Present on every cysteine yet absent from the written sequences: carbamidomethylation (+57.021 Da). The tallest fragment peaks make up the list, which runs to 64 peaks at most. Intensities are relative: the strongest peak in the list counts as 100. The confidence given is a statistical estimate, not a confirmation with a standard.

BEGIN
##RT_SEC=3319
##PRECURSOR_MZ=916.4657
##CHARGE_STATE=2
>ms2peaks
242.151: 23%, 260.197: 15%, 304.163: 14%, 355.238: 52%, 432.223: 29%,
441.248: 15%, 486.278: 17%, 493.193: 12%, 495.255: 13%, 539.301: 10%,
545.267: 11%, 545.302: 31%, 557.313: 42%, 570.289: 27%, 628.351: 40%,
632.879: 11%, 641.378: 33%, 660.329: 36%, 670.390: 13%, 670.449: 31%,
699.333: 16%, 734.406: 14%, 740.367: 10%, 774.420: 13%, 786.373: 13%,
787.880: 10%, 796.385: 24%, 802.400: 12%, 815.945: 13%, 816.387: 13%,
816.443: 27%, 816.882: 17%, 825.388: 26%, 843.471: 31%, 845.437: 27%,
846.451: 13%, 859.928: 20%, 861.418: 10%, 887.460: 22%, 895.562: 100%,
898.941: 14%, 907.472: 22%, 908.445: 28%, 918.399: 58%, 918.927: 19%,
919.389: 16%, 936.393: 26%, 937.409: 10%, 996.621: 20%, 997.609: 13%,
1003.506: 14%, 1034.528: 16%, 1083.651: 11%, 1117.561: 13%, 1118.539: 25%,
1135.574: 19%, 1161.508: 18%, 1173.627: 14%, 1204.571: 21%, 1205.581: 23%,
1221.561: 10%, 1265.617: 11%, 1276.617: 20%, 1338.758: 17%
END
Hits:
1. IQLMAASNCGQILQER, probability 0.99
Modifications: only the fixed ones | Molecular formula: C75H130N24O25S2 | Precursor mass error: +4.8 ppm | Share of listed intensity explained: 29% | Neutral mass: 1830.917 Da
Matched peaks: 304.163 = y2 | 432.223 = y3 | 545.302 = y4 | 843.471 = y7 | 1003.506 = y8 | 1117.561 = y9 | 1204.571 = y10 | 859.928 = y15 2+ | 242.151 = b2 | 355.238 = b3 | 486.278 = b4 | 557.313 = b5 | 628.351 = b6 | 539.301 = b5-H2O | 907.472 = prec-H2O 2+ | 1205.581 = y10 13C

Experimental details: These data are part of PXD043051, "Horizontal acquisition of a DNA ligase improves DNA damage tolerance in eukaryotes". The analysed material came from Adineta vaga. Recorded for this sample: material: whole animal soluble protein extract. Peptides were generated by digestion with trypsin. Data acquired on timsTOF Pro.